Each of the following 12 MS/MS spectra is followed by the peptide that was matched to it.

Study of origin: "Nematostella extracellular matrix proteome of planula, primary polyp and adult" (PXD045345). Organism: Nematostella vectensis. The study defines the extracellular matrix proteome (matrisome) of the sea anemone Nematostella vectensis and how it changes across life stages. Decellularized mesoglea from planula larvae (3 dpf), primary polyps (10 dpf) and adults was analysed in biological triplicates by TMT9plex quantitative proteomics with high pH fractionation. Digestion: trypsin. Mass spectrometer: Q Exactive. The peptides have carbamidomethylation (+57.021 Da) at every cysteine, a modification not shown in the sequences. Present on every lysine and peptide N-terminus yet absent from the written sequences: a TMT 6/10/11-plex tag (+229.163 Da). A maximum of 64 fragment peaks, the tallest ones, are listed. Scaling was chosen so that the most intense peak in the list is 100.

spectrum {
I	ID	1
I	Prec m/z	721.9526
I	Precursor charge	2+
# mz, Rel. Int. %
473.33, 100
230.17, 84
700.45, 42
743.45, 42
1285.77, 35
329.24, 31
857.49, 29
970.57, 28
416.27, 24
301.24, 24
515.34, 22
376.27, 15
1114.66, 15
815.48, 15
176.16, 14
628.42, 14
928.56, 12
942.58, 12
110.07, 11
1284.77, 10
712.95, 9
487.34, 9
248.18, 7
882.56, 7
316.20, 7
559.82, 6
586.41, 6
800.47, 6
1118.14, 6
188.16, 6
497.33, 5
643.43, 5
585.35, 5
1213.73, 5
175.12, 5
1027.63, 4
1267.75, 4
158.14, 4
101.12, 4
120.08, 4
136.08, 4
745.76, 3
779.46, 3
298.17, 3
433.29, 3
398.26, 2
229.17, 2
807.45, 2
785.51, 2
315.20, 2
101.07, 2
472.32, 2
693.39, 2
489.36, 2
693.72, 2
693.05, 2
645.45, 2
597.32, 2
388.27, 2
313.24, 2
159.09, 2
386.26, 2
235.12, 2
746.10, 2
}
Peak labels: 230.17 = intact tag, 301.24 = a1, 329.24 = b1, 376.27 = y1, 489.36 = y2, 586.41 = y3, 643.43 = y4, 700.45 = y5, 712.95 = precursor-H2O++, 743.45 = b5, 800.47 = b6, 857.49 = b7, 1114.66 = y9
Ranking:
  VTLAEGGPIK (98%)
Modified residues: only the fixed ones | Observed mass: 1441.891 Da

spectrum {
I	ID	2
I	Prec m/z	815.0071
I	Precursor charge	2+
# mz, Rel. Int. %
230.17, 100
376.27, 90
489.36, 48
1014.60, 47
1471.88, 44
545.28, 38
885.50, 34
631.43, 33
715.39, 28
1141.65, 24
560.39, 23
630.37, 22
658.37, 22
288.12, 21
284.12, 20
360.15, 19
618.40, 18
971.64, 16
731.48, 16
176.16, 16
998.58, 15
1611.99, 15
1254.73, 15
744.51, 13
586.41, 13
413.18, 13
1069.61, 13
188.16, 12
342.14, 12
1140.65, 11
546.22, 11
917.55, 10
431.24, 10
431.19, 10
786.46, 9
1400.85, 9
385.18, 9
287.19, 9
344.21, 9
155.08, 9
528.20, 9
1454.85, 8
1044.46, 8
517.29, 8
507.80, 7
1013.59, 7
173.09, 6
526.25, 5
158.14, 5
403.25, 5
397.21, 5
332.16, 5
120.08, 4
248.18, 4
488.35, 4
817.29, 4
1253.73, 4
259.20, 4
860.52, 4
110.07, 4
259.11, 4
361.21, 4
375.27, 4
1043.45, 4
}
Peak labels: 230.17 = intact tag, 259.20 = a1, 287.19 = b1, 344.21 = b2, 376.27 = y1, 403.25 = a3, 431.24 = b3, 489.36 = y2, 517.29 = a4, 545.28 = b4, 560.39 = y3, 630.37 = a5, 631.43 = y4, 658.37 = b5, 715.39 = b6, 744.51 = y5, 885.50 = b8, 971.64 = y8, 998.58 = b9, 1069.61 = b10, 1140.65 = b11, 1253.73 = b12
Ranking:
  GGSNIGVAIAALK (99%)
Modified residues: only the fixed ones | Observed mass: 1628.000 Da

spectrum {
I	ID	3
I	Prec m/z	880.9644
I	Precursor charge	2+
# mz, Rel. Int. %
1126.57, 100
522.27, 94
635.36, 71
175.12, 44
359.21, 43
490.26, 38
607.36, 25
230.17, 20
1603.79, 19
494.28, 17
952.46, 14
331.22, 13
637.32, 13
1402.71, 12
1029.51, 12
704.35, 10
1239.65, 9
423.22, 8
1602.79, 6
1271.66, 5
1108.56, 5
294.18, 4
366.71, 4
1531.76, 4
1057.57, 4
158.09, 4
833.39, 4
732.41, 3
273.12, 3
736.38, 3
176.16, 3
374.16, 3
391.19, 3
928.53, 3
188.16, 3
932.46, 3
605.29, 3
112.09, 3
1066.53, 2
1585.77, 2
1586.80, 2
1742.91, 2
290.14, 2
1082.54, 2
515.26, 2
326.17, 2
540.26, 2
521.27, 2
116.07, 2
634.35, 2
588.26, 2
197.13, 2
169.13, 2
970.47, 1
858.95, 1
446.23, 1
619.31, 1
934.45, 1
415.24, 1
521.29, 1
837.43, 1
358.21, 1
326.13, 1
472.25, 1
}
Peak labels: 112.09 = Imm-R-NH3, 158.09 = y1-NH3, 169.13 = int. PV-CO, 175.12 = y1, 197.13 = int. PV, 230.17 = intact tag, 273.12 = y2-NH3, 290.14 = y2, 294.18 = int. PPV, 326.17 = int. PVE, 331.22 = a1, 359.21 = b1, 374.16 = y3-NH3, 391.19 = y3, 423.22 = int. PPVE, 472.25 = y4-H2O, 490.26 = y4, 494.28 = a2, 515.26 = y9++, 522.27 = b2, 540.26 = int. PVEVD, 588.26 = y5-NH3, 605.29 = y5, 607.36 = a3, 635.36 = b3, 637.32 = int. PPVEVD, 704.35 = y6, 732.41 = b4, 833.39 = y7, 928.53 = b6, 932.46 = y8, 1029.51 = y9, 1057.57 = b7, 1108.56 = y10-H2O, 1126.57 = y10, 1239.65 = y11, 1271.66 = b9, 1402.71 = y12, 1586.80 = b12
Ranking:
  EYIPPVEVDVTDR (99%)
Modified residues: only the fixed ones | Observed mass: 1759.914 Da

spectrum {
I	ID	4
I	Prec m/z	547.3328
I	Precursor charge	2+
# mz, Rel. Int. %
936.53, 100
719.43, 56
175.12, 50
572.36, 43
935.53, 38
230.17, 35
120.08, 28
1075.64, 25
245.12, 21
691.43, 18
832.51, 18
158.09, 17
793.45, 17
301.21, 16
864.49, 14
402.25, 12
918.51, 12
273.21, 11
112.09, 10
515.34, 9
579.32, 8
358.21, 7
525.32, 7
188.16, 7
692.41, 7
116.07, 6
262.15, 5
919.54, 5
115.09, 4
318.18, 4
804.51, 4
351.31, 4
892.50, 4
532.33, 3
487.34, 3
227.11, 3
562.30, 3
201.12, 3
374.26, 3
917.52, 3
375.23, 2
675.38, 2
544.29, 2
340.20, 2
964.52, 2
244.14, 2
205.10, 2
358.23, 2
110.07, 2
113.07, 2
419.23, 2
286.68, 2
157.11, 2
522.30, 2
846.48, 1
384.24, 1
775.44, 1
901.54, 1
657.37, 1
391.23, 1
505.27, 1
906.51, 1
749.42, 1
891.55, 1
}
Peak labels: 112.09 = Imm-R-NH3, 120.08 = Imm-F, 157.11 = y1-H2O, 158.09 = y1-NH3, 175.12 = y1, 201.12 = int. LS, 205.10 = int. GF, 230.17 = intact tag, 244.14 = y2-H2O, 245.12 = y2-NH3, 262.15 = y2, 273.21 = a1, 301.21 = b1, 318.18 = int. LGF, 358.21 = y3-NH3, 374.26 = a2, 375.23 = y3, 384.24 = b2-H2O, 402.25 = b2, 419.23 = int. TLGF, 487.34 = a3, 505.27 = y4-NH3, 515.34 = b3, 522.30 = y4, 562.30 = y5-NH3, 572.36 = b4, 579.32 = y5, 675.38 = y6-NH3, 691.43 = a5, 692.41 = y6, 719.43 = b5, 775.44 = y7-H2O, 793.45 = y7, 804.51 = a6, 832.51 = b6, 891.55 = a7, 919.54 = b7
Ranking:
  ATLGFLSR (99%)
Modified residues: only the fixed ones | Observed mass: 1092.651 Da

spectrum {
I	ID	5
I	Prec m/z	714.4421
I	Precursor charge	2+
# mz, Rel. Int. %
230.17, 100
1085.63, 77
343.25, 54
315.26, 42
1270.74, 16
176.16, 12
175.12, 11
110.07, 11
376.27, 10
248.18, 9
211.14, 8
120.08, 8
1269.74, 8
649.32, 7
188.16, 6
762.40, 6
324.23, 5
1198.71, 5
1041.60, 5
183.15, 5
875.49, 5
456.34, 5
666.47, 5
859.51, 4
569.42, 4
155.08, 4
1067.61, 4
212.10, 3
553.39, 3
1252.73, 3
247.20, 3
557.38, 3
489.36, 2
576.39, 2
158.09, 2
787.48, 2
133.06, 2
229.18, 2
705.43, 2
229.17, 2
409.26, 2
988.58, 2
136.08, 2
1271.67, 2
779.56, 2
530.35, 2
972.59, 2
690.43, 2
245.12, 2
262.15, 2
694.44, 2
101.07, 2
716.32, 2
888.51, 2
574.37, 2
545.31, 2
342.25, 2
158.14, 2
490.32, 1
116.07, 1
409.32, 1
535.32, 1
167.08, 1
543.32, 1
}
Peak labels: 158.09 = y1-NH3, 175.12 = y1, 183.15 = int. PL-CO, 211.14 = int. PL, 230.17 = intact tag, 245.12 = y2-NH3, 262.15 = y2, 315.26 = a1, 324.23 = int. PLL, 343.25 = b1, 543.32 = y11++, 553.39 = b3, 649.32 = y7, 666.47 = b4, 705.43 = precursor-H2O++, 762.40 = y8, 779.56 = b5, 875.49 = y9, 988.58 = y10, 1067.61 = y11-H2O, 1085.63 = y11
Ranking:
  IPLLIGGATTSR (99%)
Modified residues: only the fixed ones | Observed mass: 1426.870 Da

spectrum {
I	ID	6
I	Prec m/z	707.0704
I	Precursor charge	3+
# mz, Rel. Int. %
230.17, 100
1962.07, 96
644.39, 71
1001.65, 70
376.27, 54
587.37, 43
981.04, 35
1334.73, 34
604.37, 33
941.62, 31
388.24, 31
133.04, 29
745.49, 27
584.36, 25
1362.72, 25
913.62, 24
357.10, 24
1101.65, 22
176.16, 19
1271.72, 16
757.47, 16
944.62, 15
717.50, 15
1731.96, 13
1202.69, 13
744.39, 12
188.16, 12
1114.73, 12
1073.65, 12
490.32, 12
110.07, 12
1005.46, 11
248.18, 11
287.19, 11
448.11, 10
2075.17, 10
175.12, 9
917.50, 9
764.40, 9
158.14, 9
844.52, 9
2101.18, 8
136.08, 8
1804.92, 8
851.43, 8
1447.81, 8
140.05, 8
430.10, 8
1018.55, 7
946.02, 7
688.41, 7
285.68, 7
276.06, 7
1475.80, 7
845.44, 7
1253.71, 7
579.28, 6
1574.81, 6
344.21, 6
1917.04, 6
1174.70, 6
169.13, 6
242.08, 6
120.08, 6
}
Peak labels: 133.04 = Imm-C(cam), 230.17 = intact tag, 287.19 = b1, 376.27 = y1, 388.24 = b2, 584.36 = b4, 688.41 = y8++, 744.39 = b5, 845.44 = b6, 944.62 = y4, 1001.65 = y5, 1005.46 = b7, 1114.73 = y6, 1731.96 = y11
Ranking:
  GTPVCTCIGPNKK (99%)
Modified residues: only the fixed ones | Observed mass: 2118.189 Da

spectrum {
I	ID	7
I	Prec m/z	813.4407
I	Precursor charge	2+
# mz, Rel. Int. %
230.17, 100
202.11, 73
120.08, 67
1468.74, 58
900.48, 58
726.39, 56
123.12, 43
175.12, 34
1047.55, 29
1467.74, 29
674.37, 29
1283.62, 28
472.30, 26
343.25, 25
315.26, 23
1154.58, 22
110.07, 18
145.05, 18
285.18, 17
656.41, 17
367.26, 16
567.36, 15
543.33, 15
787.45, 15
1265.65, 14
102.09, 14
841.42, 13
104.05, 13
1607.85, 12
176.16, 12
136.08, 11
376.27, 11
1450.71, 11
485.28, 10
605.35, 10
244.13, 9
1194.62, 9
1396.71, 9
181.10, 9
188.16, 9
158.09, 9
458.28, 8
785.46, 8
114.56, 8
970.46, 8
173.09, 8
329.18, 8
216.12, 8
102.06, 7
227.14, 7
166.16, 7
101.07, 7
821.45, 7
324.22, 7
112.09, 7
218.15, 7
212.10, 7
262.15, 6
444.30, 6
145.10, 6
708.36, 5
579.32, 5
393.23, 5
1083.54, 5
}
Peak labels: 102.06 = Imm-E, 112.09 = Imm-R-NH3, 120.08 = Imm-F, 158.09 = y1-NH3, 175.12 = y1, 230.17 = intact tag, 262.15 = y2, 315.26 = a1, 343.25 = b1, 444.30 = a2, 472.30 = b2, 543.33 = b3, 579.32 = y5, 656.41 = b4, 726.39 = y6, 785.46 = b5, 841.42 = y7, 900.48 = b6, 970.46 = y8, 1047.55 = b7, 1083.54 = y9, 1154.58 = y10, 1194.62 = b8, 1265.65 = b9, 1283.62 = y11
Ranking:
  IEALEDFFAVSR (99%)
Modified residues: only the fixed ones | Observed mass: 1624.867 Da

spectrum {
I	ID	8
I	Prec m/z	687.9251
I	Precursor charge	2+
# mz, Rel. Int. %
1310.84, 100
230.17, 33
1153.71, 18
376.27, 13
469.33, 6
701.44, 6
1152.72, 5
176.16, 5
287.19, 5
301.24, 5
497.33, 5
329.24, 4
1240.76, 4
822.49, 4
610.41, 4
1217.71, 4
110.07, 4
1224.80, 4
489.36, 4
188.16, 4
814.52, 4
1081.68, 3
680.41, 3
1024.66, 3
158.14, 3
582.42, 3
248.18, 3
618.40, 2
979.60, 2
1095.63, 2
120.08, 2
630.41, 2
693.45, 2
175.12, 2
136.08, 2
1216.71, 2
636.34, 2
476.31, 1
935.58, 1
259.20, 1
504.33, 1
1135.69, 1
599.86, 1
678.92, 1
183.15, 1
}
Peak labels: 230.17 = intact tag, 259.20 = a1, 287.19 = b1, 376.27 = y1, 469.33 = a3, 489.36 = y2, 497.33 = b3, 582.42 = a4, 610.41 = b4, 618.40 = y3, 678.92 = precursor-H2O++, 693.45 = b5-CH4SO, 701.44 = y4-CH4SO, 814.52 = y5-CH4SO, 822.49 = b6-CH4SO, 935.58 = b7-CH4SO, 1024.66 = y7-CH4SO
Ranking:
  GPILM[Oxidation]ELK (90%)
Modified residues: oxidation on M5 | Observed mass: 1373.836 Da

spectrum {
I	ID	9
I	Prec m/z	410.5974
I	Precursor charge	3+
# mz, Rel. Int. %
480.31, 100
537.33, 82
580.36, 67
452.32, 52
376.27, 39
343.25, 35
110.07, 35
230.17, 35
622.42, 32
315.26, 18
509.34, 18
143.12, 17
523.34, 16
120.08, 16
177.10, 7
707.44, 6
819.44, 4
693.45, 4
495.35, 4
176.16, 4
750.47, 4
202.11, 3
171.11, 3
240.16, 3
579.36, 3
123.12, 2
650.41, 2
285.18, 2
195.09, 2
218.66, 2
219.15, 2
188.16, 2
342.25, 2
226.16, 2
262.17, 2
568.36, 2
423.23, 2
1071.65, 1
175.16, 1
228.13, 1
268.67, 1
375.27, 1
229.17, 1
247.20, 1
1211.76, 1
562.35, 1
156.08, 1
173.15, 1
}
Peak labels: 110.07 = Imm-H, 120.08 = Imm-F, 143.12 = int. GI-CO, 171.11 = int. GI, 195.09 = int. HG, 228.13 = int. GIG, 230.17 = intact tag, 262.17 = y2++, 315.26 = a1, 343.25 = b1, 376.27 = y1, 452.32 = a2, 480.31 = b2, 509.34 = a3, 523.34 = y2, 537.33 = b3, 562.35 = y3-H2O, 580.36 = y3, 622.42 = a4, 650.41 = b4, 693.45 = y4, 707.44 = b5, 750.47 = y5
Ranking:
  IHGIGFK (99%)
Modified residues: only the fixed ones | Observed mass: 1228.770 Da

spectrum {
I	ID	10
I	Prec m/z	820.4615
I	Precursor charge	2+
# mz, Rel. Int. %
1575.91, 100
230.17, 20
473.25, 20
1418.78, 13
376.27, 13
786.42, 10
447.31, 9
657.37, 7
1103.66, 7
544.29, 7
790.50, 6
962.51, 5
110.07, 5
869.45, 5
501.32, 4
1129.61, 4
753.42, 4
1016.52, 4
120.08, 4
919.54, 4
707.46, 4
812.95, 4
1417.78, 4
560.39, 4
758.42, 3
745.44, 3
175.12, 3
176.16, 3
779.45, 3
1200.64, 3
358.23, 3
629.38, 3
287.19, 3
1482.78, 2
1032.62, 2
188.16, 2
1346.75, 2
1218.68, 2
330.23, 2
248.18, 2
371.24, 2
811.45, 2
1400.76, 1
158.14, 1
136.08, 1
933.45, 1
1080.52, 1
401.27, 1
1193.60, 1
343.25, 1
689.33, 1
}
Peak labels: 120.08 = Imm-F, 230.17 = intact tag, 287.19 = b1, 330.23 = a2, 358.23 = b2, 376.27 = y1, 447.31 = y2, 473.25 = b3, 544.29 = b4, 560.39 = y3, 629.38 = a5, 657.37 = b5, 707.46 = y4, 758.42 = a6, 786.42 = b6, 790.50 = y5-CH4SO, 811.45 = precursor-H2O++, 869.45 = b7-CH4SO, 919.54 = y6-CH4SO, 933.45 = b7, 1016.52 = b8-CH4SO, 1032.62 = y7-CH4SO, 1080.52 = b8, 1103.66 = y8-CH4SO, 1129.61 = b9-CH4SO, 1193.60 = b9, 1200.64 = b10-CH4SO, 1218.68 = y9-CH4SO
Ranking:
  GADALEM[Oxidation]FLAK (99%)
Modified residues: oxidation on M7 | Observed mass: 1638.908 Da

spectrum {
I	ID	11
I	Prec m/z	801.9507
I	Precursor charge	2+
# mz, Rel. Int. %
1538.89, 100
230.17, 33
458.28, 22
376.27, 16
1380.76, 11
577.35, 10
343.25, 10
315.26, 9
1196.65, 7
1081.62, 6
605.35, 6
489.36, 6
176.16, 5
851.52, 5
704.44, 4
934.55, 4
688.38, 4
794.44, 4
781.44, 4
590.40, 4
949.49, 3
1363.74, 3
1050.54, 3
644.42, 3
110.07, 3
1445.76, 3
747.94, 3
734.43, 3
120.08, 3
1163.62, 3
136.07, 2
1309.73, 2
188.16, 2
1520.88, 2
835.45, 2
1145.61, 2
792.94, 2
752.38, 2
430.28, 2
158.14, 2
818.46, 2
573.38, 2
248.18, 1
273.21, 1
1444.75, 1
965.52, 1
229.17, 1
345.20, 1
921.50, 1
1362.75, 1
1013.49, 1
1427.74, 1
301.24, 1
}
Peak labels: 120.08 = Imm-F, 230.17 = intact tag, 315.26 = a1, 343.25 = b1, 376.27 = y1, 430.28 = a2, 458.28 = b2, 489.36 = y2, 573.38 = y3-NH3, 577.35 = a3, 590.40 = y3, 605.35 = b3, 688.38 = b4-CH4SO, 704.44 = y4, 752.38 = b4, 792.94 = precursor-H2O++, 835.45 = b5-CH4SO, 851.52 = y5, 934.55 = y6-CH4SO, 949.49 = b6-CH4SO, 1013.49 = b6, 1050.54 = b7-CH4SO, 1081.62 = y7-CH4SO, 1145.61 = y7, 1163.62 = b8-CH4SO, 1196.65 = y8-CH4SO
Ranking:
  IDFM[Oxidation]FNTLK (99%)
Modified residues: oxidation on M4 | Observed mass: 1601.887 Da

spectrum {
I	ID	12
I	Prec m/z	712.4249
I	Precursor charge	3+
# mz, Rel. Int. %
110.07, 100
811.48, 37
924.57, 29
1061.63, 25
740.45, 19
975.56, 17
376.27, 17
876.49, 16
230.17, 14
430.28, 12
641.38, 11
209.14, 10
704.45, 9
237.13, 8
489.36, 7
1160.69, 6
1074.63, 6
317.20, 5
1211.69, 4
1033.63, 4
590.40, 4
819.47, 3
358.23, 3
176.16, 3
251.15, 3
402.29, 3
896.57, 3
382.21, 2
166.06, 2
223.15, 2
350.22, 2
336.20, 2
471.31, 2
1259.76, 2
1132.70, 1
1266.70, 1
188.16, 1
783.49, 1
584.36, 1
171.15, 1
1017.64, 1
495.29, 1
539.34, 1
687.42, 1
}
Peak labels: 110.07 = Imm-H, 209.14 = int. HV-CO, 223.15 = int. IH-CO, 230.17 = intact tag, 237.13 = int. HV, 251.15 = int. IH, 317.20 = b1, 336.20 = int. HVV, 350.22 = int. IHV, 376.27 = y1, 382.21 = int. PGGVA, 402.29 = a2, 430.28 = b2, 489.36 = y2, 495.29 = int. PGGVAI, 584.36 = b4, 590.40 = y3, 641.38 = b5, 687.42 = y4-NH3, 704.45 = y4, 740.45 = b6, 783.49 = a7, 811.48 = b7, 819.47 = y5, 876.49 = y6, 896.57 = a8, 924.57 = b8, 975.56 = y7, 1033.63 = a9, 1061.63 = b9, 1074.63 = y8, 1132.70 = a10, 1160.69 = b10, 1211.69 = y9, 1259.76 = b11
Ranking:
  SLPGGVAIHVVGDNTLK (99%)
Modified residues: only the fixed ones | Observed mass: 2134.253 Da